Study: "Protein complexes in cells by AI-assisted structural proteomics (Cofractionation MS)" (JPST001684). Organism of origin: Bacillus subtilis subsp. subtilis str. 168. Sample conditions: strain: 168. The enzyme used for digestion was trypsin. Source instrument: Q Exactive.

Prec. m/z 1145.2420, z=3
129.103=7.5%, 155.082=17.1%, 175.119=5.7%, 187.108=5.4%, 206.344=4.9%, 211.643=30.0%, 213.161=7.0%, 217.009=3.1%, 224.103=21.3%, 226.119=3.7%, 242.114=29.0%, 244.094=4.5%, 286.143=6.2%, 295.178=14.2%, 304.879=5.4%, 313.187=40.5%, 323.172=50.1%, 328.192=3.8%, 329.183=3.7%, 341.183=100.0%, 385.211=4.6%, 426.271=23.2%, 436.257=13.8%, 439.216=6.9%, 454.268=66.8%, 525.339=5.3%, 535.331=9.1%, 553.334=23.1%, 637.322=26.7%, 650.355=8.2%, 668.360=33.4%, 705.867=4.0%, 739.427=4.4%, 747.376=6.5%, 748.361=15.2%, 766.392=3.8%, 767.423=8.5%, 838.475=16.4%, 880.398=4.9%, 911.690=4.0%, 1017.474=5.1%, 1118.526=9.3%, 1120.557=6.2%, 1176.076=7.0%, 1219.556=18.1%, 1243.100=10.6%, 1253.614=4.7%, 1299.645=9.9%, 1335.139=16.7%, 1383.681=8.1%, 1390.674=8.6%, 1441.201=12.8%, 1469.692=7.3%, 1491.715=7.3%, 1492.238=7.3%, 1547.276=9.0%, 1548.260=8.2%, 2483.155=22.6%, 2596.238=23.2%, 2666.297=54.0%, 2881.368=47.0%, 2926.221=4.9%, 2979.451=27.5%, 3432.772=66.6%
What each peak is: 341.183 -> b4; 454.268 -> b5; 323.172 -> b4-H2O; 2881.368 -> y26; 313.187 -> a4; 668.360 -> b7; 242.114 -> b3; 637.322 -> y5; 426.271 -> a5; 2596.238 -> y23; 553.334 -> b6; 2483.155 -> y22; 224.103 -> b3-H2O; 1219.556 -> y10; 155.082 -> b2; 838.475 -> b9; 748.361 -> y6-NH3; 436.257 -> b5-H2O; 1441.201 -> y26++; 1118.526 -> y9; 535.331 -> b6-H2O; 1547.276 -> y28++; 1390.674 -> b27-NH3++; 767.423 -> b8; 650.355 -> b7-H2O; 1383.681 -> y25++; 129.103 -> y1-H2O; 1469.692 -> y12; 1176.076 -> y21-NH3++; 213.161 -> internal-VI; 439.216 -> y3; 747.376 -> y6-H2O; 1120.557 -> y20++; 187.108 -> internal-SV; 525.339 -> a6; 1017.474 -> y8; 880.398 -> y7; 385.211 -> internal-VDVA; 244.094 -> internal-DQ; 226.119 -> internal-QP
Shortlist: {"PGSVIVDVAIDQGGIVETVDHITTHDQPTYEK": "98%"}
Modified residues: none
Formula: C150H237N39O53
Error: -0.2 ppm
Intensity explained: 71%
Bond coverage: 17 of 31
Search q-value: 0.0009
Protein: Alanine dehydrogenase (ald, Q08352)
Residues: 258-289
Species: Bacillus subtilis
Residues the ladder does not order: P1-G2, D11-Q12, G13-D20, H21-I22, D26-Q27, P28-T29, Y30-K32